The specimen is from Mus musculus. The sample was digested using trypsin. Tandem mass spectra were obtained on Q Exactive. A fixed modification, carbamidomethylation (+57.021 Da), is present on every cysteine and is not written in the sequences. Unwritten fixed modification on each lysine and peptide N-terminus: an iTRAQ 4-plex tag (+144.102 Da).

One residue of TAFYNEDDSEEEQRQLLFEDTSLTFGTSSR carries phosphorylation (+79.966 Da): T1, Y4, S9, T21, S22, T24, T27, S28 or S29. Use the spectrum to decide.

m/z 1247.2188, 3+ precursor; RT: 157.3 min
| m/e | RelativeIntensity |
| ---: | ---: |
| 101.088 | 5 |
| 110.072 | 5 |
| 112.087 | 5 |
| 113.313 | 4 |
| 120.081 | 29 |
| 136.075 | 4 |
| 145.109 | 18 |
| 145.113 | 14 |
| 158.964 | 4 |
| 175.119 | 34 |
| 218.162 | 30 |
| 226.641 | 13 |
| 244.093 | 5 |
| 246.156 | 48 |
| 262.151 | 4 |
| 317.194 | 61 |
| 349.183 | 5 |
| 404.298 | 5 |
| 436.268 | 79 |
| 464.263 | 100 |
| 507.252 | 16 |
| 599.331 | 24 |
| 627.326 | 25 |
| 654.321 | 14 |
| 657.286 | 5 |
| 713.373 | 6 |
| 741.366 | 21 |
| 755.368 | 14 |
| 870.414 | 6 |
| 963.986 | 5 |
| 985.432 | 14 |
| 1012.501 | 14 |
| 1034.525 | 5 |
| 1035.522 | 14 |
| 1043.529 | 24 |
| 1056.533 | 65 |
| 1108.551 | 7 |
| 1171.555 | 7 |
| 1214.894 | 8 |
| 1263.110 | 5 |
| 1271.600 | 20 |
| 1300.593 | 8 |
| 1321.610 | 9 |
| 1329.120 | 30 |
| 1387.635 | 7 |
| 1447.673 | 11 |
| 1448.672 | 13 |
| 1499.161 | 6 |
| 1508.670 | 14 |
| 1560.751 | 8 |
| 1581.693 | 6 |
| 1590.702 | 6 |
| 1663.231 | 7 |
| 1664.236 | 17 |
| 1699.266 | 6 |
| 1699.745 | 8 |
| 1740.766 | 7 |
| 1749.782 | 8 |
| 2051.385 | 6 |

The site that agrees with b4 at 627.326, b5 at 741.366 and b7 at 985.432 is S9 and not Y4. Agreement with b1 at 246.156, b2 at 317.194 and b3 at 464.263 is found for S9 but not for T1. y18 2+ at 1043.529, y10 at 1056.533 and y13 at 1447.673: consistent with S9, not with T21. The answer is S9, corresponding to TAFYNEDDS[Phospho]EEEQRQLLFEDTSLTFGTSSR.

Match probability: 99%
Explained peaks: 112.087 [Imm-R-NH3] | 120.081 [Imm-F] | 136.075 [Imm-Y] | 145.109 [intact tag] | 175.119 [y1] | 218.162 [a1] | 244.093 [NE internal] | 246.156 [b1] | 262.151 [y2] | 317.194 [b2] | 349.183 [y3] | 436.268 [a3] | 464.263 [b3] | 507.252 [y5] | 599.331 [a4] | 627.326 [b4] | 654.321 [y6] | 713.373 [a5] | 741.366 [b5] | 755.368 [y7] | 870.414 [b6] | 985.432 [b7] | 1034.525 [y18-H2O 2+] | 1043.529 [y18 2+] | 1056.533 [y10] | 1171.555 [y11] | 1271.600 [y22-H3PO4 2+] | 1300.593 [y12] | 1329.120 [y23-H3PO4 2+] | 1447.673 [y13] | 1448.672 [y13 13C] | 1560.751 [y14] | 1663.231 [y28-H3PO4 2+]